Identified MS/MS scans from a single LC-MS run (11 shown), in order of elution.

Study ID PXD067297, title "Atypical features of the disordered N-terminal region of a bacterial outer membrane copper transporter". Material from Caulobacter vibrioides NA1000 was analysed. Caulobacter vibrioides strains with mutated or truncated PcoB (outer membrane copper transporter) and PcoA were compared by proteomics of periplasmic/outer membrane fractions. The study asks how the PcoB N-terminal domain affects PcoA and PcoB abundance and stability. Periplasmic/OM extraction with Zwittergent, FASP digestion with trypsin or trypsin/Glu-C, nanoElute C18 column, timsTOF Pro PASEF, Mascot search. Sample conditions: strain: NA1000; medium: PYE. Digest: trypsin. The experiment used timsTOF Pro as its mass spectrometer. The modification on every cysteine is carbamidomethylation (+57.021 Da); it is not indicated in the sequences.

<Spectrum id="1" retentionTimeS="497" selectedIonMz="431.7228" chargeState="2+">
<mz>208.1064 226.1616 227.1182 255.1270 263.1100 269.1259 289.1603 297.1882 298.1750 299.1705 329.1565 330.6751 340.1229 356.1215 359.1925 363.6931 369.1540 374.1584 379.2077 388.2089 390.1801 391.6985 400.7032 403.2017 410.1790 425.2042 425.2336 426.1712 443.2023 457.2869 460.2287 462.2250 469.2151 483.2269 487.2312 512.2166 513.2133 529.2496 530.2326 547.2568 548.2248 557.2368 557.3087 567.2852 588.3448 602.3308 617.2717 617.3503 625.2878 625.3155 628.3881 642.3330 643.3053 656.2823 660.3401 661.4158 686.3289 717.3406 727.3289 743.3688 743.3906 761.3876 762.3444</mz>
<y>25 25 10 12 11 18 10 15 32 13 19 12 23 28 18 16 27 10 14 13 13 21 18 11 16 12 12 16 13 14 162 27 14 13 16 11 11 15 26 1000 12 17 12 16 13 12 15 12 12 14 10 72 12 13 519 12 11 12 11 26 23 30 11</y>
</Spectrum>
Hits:
* TTLSGGGNR [0.99]
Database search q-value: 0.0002
Peak identities:
- 289.1603: y2
- 298.1750: b3-H2O
- 329.1565: y3-NH3
- 330.6751: y7²⁺
- 359.1925: int TLSG
- 403.2017: y4
- 443.2023: y5-NH3
- 460.2287: y5
- 529.2496: y6-H2O
- 530.2326: y6-NH3
- 547.2568: y6
- 642.3330: y7-H2O
- 643.3053: y7-NH3
- 660.3401: y7
- 743.3688: y8-H2O
- 761.3876: y8

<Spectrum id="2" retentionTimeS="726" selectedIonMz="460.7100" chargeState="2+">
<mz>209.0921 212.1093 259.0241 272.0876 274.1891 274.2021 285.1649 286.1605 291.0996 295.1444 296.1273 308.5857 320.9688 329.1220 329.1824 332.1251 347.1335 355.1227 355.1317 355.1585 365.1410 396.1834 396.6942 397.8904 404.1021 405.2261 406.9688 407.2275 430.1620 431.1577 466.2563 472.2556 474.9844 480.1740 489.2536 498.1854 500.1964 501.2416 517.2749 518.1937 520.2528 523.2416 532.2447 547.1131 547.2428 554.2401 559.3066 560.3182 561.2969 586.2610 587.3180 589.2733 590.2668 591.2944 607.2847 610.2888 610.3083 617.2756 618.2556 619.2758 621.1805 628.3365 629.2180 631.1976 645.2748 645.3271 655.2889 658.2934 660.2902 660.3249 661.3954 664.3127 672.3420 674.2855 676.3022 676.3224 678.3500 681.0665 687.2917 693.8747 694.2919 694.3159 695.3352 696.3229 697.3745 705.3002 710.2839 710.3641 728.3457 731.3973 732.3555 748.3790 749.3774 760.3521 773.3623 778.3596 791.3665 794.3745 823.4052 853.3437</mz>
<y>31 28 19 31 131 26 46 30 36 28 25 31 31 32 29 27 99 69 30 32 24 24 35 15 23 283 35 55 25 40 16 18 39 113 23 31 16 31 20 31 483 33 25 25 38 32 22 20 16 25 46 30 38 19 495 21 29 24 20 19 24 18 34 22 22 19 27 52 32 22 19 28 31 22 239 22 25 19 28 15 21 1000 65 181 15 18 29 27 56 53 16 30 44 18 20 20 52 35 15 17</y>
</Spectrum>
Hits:
* EPSSDMVR [0.99]
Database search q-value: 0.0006
Peak identities:
- 209.0921: b2-H2O
- 274.1891: y2
- 295.1444: y5-H2O²⁺
- 396.1834: y7²⁺
- 405.2261: y3
- 498.1854: b5-H2O
- 520.2528: y4
- 589.2733: y5-H2O
- 607.2847: y5
- 629.2180: b6-H2O
- 676.3022: y6-H2O
- 694.3159: y6
- 773.3623: y7-H2O
- 791.3665: y7

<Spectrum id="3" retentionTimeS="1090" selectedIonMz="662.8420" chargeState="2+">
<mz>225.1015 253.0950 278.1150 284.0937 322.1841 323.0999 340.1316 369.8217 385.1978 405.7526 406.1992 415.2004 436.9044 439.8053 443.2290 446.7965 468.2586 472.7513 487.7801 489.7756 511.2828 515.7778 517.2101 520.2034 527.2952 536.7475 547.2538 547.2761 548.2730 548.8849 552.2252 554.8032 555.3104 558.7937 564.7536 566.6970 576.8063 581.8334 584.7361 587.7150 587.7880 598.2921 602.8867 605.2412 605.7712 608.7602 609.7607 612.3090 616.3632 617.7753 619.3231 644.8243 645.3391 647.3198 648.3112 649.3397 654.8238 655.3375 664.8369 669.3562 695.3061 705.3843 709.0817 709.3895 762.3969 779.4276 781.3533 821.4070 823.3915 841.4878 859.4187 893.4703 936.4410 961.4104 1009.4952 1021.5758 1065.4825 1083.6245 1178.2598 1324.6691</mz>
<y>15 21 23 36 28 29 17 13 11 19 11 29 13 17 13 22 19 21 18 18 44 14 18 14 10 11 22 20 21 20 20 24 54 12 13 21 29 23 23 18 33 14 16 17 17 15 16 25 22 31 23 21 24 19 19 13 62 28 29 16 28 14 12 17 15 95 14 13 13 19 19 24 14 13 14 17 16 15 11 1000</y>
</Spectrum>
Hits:
* SESKNYNLELK [0.90]
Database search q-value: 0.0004
Peak identities:
- 511.2828: y8²⁺
- 554.8032: y9²⁺
- 616.3632: y5
- 619.3231: y10²⁺
- 762.3969: y6-NH3
- 779.4276: y6
- 893.4703: y7
- 936.4410: b8
- 1065.4825: b9
- 1324.6691: parent

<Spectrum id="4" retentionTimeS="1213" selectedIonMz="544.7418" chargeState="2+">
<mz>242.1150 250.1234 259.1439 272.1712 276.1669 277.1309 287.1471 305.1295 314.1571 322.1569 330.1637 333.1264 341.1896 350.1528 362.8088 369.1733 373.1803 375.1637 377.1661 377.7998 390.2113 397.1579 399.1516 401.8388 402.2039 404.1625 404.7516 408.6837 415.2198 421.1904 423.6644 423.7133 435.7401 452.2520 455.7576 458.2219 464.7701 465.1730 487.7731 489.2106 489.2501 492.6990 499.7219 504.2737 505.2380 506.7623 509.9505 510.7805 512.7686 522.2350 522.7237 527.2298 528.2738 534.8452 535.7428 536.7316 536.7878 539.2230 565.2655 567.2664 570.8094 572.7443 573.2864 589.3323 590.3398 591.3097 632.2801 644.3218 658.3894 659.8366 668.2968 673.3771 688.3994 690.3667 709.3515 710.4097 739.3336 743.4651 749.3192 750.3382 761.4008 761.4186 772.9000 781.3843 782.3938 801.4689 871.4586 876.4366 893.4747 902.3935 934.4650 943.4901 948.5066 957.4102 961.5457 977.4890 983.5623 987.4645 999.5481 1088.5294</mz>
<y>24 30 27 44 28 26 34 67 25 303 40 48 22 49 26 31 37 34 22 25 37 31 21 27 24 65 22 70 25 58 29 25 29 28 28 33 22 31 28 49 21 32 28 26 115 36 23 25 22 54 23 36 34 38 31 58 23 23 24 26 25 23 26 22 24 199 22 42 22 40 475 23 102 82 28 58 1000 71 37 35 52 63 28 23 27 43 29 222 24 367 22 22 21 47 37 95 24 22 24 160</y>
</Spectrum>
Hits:
* WYAYDNTR [0.99]
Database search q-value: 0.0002
Peak identities:
- 259.1439: y2-NH3
- 276.1669: y2
- 322.1569: a2
- 350.1528: b2
- 373.1803: y3-NH3
- 390.2113: y3
- 421.1904: b3
- 505.2380: y4
- 535.7428: parent-H2O²⁺
- 668.2968: y5
- 739.3336: y6
- 902.3935: y7

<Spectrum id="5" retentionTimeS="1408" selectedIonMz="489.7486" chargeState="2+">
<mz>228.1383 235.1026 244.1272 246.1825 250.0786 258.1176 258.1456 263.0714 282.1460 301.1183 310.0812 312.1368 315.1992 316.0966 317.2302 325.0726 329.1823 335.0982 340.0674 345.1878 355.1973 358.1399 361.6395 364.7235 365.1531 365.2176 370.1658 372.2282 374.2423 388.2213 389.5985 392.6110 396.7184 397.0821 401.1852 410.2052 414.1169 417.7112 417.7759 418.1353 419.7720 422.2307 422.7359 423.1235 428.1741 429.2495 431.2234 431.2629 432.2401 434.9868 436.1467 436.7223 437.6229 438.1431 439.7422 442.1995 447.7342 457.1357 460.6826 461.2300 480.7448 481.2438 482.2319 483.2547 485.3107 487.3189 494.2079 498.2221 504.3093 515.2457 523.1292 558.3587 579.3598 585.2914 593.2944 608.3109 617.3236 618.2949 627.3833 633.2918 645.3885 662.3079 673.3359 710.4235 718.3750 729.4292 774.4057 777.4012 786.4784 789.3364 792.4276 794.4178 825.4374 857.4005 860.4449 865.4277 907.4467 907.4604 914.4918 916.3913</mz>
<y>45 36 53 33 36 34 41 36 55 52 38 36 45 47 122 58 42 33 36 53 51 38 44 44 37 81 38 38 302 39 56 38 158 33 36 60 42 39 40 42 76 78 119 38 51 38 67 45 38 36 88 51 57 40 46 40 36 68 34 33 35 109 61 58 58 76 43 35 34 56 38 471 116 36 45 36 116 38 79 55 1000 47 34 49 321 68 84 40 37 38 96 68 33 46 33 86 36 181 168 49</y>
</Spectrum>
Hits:
* ADM[Oxidation]SALGAVK [0.99]
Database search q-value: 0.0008
Peak identities:
- 246.1825: y2
- 316.0966: b3-H2O
- 329.1823: int SALG
- 374.2423: y4
- 396.7184: y8²⁺
- 480.7448: parent-H2O²⁺
- 481.2438: parent-NH3²⁺
- 487.3189: y5
- 558.3587: y6
- 627.3833: y7-H2O
- 645.3885: y7
- 774.4057: y8-H2O
- 792.4276: y8
- 907.4604: y9

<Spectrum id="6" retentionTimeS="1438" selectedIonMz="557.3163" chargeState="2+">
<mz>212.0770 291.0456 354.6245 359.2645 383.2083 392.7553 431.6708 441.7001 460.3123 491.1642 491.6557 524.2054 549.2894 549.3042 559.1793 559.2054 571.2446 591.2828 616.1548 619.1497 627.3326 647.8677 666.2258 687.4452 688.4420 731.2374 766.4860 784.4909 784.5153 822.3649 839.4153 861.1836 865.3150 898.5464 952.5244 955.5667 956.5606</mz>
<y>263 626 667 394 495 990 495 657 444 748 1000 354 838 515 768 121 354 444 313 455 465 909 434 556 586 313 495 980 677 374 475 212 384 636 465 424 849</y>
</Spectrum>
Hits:
* TGGNPNLTLVK [0.99]
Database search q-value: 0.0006
Peak identities:
- 359.2645: y3
- 392.7553: y7²⁺
- 460.3123: y4
- 524.2054: b6-NH3
- 687.4452: y6
- 766.4860: y7-H2O
- 784.4909: y7
- 898.5464: y8
- 955.5667: y9

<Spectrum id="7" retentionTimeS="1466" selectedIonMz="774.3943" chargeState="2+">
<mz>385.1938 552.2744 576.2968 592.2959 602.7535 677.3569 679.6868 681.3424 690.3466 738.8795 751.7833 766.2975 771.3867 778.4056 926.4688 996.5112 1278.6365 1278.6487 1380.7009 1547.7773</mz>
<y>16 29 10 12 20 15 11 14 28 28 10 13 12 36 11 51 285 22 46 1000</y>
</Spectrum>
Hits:
* APTPGQAFTTNVSTR [0.90]
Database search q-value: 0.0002
Peak identities:
- 552.2744: b6
- 677.3569: y6
- 681.3424: y13-H2O²⁺
- 690.3466: y13²⁺
- 738.8795: y14²⁺
- 778.4056: y7
- 996.5112: y9
- 1278.6487: y12
- 1547.7773: parent

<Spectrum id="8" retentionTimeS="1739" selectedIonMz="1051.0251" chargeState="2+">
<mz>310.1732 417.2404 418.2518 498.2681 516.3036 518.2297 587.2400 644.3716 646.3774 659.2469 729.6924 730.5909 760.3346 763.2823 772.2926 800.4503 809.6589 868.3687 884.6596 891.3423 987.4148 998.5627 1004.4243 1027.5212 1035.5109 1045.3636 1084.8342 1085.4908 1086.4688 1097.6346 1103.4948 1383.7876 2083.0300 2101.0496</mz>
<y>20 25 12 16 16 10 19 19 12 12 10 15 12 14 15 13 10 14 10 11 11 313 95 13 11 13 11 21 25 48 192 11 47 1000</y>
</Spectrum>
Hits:
* AGSQSSSDGNIVPTGVQVGGGVK [0.90]
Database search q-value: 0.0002
Peak identities:
- 417.2404: y5
- 587.2400: b7-H2O
- 644.3716: y7
- 800.4503: y9
- 891.3423: b10
- 998.5627: y11
- 1004.4243: b11
- 1085.4908: b12-H2O
- 1086.4688: b12-NH3
- 1097.6346: y12
- 1103.4948: b12
- 2101.0496: parent

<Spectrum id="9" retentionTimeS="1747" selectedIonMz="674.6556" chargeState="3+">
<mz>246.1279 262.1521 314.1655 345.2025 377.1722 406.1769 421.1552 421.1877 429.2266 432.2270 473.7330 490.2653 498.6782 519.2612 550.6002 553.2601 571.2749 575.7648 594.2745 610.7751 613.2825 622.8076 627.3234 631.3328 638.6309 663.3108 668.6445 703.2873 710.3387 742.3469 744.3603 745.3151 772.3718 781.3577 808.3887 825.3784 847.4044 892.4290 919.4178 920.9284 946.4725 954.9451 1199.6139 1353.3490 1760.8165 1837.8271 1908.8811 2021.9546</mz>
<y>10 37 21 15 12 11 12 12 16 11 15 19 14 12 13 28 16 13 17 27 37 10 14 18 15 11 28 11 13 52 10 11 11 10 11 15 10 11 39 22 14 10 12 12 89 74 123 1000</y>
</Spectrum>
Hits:
* LAGMTEKADSYIDHIDSR [0.99]
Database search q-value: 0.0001
Peak identities:
- 262.1521: y2
- 314.1655: y5²⁺
- 377.1722: y3
- 490.2653: y4
- 553.2601: y9²⁺
- 575.7648: b11-NH3²⁺
- 594.2745: y15³⁺
- 610.7751: y10²⁺
- 613.2825: y16³⁺
- 627.3234: y5
- 668.6445: parent-H2O³⁺
- 710.3387: y12²⁺
- 742.3469: y6
- 825.3784: y14²⁺
- 919.4178: y16²⁺
- 954.9451: y17²⁺
- 1760.8165: b16
- 1837.8271: y16
- 1908.8811: y17
- 2021.9546: parent

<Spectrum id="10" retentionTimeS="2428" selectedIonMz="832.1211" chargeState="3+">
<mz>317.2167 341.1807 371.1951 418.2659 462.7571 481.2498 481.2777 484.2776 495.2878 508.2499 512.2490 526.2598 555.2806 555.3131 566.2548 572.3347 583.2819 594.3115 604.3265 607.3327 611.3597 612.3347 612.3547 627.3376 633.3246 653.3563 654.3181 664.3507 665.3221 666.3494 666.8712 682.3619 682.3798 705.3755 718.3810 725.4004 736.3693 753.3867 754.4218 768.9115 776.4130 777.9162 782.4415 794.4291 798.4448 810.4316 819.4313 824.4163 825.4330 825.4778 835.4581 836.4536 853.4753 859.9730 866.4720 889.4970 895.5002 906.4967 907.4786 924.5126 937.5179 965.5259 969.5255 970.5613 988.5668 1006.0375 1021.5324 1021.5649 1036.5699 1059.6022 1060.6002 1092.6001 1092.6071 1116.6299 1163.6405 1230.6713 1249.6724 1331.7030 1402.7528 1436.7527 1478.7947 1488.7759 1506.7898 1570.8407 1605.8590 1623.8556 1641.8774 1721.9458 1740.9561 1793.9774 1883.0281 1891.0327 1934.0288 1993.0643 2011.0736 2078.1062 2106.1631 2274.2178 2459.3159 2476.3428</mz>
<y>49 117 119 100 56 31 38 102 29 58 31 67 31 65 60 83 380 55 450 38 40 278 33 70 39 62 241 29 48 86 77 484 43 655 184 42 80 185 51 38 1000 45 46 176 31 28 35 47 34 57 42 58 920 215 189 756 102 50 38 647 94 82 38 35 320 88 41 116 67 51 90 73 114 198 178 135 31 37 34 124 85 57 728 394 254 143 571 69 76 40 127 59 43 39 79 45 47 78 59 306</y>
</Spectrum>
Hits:
* LEQLQAAVAPAATNGAVLATGETLGK [0.99]
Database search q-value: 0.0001
Peak identities:
- 317.2167: y3
- 341.1807: int PAAT
- 371.1951: b3
- 418.2659: y4
- 484.2776: b4
- 512.2490: int PAATNG
- 604.3265: y6
- 607.3327: y13-NH3²⁺
- 612.3347: b5
- 705.3755: y7
- 776.4130: y8
- 794.4291: y25³⁺
- 825.4778: a8
- 835.4581: b8-H2O
- 836.4536: b8-NH3
- 853.4753: b8
- 889.4970: y9
- 906.4967: y20²⁺
- 907.4786: b9-NH3
- 924.5126: b9
- 970.5613: y10-H2O
- 988.5668: y10
- 1006.0375: y22²⁺
- 1021.5649: b10
- 1059.6022: y11
- 1092.6071: b11
- 1116.6299: y12
- 1163.6405: b12
- 1230.6713: y13
- 1331.7030: y14
- 1402.7528: y15
- 1478.7947: a16
- 1488.7759: b16-H2O
- 1506.7898: b16
- 1570.8407: y17
- 1605.8590: b17
- 1623.8556: y18-H2O
- 1641.8774: y18
- 1740.9561: y19
- 1793.9774: y20-H2O
- 1883.0281: y21
- 1891.0327: b20
- 1993.0643: y22-H2O
- 2011.0736: y22
- 2106.1631: y23-H2O
- 2274.2178: b24-NH3

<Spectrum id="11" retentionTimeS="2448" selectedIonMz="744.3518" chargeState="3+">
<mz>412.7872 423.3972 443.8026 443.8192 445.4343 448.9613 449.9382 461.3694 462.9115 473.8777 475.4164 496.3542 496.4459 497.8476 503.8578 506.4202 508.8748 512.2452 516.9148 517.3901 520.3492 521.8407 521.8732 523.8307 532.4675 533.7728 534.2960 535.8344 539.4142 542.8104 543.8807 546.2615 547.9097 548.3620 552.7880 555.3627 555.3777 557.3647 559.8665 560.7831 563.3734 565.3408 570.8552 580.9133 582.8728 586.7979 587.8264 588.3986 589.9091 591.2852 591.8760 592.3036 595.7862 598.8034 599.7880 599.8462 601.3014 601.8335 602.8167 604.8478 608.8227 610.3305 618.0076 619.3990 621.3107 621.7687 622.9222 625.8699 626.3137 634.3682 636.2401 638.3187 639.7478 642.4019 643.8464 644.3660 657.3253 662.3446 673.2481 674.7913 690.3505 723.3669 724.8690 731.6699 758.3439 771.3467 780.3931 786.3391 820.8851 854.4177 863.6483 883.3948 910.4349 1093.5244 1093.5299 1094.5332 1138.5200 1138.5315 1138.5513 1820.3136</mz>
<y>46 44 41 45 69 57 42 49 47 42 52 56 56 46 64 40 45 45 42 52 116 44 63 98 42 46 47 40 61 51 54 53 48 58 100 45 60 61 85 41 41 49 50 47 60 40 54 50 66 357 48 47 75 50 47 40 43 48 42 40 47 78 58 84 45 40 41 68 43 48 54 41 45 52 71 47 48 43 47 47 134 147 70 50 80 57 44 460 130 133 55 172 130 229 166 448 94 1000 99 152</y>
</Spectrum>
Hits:
* HDGYAELPPLPMGYVGSASGGR [0.90]
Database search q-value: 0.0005
Peak identities:
- 512.2452: y11-H2O²⁺
- 586.7979: b11-H2O²⁺
- 591.2852: y7
- 595.7862: b11²⁺
- 626.3137: y13²⁺
- 673.2481: b6
- 690.3505: y8
- 723.3669: y15²⁺
- 758.3439: a7
- 771.3467: b14²⁺
- 786.3391: b7
- 820.8851: b15²⁺
- 883.3948: b8
- 910.4349: y10
- 1093.5299: b10
- 1138.5315: y12